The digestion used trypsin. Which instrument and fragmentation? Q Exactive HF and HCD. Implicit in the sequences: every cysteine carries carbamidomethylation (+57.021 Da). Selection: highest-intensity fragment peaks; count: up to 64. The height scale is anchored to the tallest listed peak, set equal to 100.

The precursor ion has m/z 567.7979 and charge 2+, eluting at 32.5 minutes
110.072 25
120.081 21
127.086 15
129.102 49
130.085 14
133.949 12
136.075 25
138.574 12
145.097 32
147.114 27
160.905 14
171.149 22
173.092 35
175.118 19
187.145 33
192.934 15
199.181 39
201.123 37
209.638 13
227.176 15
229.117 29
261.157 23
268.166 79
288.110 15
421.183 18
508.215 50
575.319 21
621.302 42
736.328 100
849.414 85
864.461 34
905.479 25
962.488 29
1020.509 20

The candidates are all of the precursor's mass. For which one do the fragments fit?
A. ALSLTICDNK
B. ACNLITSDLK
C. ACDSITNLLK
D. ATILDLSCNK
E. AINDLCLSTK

D fits best. Matched ions (b and y): 2 for A, 1 for B, 1 for C, 9 for D and 1 for E.

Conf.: near certain
What each peak is: y(1)-H2O (129.102), y(1)-NH3 (130.085), a(2) (145.097), y(1) (147.114), b(2) (173.092), internal IL-CO (199.181), internal LS (201.123), internal IL (227.176), internal LD (229.117), y(2) (261.157), b(3)-H2O (268.166), y(3) (421.183), y(4) (508.215), y(5) (621.302), y(6) (736.328), y(7) (849.414), y(8) (962.488)